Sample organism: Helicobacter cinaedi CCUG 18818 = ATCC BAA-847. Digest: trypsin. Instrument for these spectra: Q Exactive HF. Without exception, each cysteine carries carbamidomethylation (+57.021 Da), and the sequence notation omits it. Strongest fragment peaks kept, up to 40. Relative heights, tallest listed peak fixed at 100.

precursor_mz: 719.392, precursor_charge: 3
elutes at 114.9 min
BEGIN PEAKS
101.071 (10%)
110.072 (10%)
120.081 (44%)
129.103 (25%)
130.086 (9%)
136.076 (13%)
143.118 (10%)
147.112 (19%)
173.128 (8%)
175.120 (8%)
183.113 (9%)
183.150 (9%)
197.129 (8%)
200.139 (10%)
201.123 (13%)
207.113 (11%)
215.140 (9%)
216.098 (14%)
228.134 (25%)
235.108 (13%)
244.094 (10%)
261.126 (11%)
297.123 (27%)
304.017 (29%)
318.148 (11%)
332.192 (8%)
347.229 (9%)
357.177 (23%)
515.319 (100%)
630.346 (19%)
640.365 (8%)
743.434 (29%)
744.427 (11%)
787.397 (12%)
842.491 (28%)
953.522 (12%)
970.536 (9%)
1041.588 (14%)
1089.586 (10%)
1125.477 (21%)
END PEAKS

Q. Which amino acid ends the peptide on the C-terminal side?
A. Lysine, K.

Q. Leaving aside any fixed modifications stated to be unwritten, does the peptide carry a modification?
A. Yes, the peptide bears oxidation on M7.

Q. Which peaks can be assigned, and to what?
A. 147.112: y1+ +K | 347.229: y3+ +SL | 515.319: y5+ +PA | 630.346: y6+ +D | 743.434: y7+ +I | 842.491: y8+ +V | 1041.588: y10+ +AQ | 228.134: b2+ +IN | 357.177: b3+ +E | 640.365: b6+ +LGL | 787.397: b7+ +M[Oxidation] | 129.103: y1-H2O+ | 130.086: y1-NH3+ | 201.123: y4-NH3++ | 953.522: y9-NH3+ | 200.139: a2+ | 216.098: internal SQ | 244.094: internal NE | 261.126: internal LM[Oxidation] | 318.148: internal GLM[Oxidation] | 101.071: immonium Q

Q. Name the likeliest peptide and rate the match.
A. INELGLM[Oxidation]LSQAQVIDPASLK (confident)

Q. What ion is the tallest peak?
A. The signal at m/z 515.319 corresponds to y5+, namely the last 5 residues (PASLK), charge 1+.

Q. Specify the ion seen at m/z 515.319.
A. That peak, m/z 515.319, is y5+: the last 5 residues (PASLK), charge 1+.

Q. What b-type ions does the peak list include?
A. b2, b3, b6 and b7.

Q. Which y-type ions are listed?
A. y1, y3, y5, y6, y7, y8 and y10.